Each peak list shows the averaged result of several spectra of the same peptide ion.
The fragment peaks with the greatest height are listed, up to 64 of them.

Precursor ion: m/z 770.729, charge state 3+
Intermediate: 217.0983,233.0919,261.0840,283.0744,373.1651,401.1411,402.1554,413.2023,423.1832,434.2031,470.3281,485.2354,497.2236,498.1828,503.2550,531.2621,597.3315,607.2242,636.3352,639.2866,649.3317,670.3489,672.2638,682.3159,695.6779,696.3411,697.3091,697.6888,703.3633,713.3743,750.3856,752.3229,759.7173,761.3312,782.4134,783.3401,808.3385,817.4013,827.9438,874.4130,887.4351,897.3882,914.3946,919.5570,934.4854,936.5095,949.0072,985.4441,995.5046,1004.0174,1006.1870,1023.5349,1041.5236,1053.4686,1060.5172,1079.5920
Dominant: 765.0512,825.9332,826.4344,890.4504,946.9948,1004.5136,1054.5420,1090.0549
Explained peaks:
y4 470.33
y8 919.56
y9 1079.59
y13++ 782.41
y14++ 825.93
y15++ 890.45
y16++ 946.99
y17++ 1004.02
y18++ 1054.54
y18+++ 703.36
y19++ 1090.05
y17-NH3++ 995.50
b4-NH3 401.14
precursor-NH3+++ 765.05
y14++ isotope 826.43
y17++ isotope 1004.51
Candidate: MATNLESAYHLC(cam)QIAHPLLK
Probability correct: 0.99
Share of listed intensity explained: 46%

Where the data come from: Species sampled: Zea mays. Fragmentation mode: CID.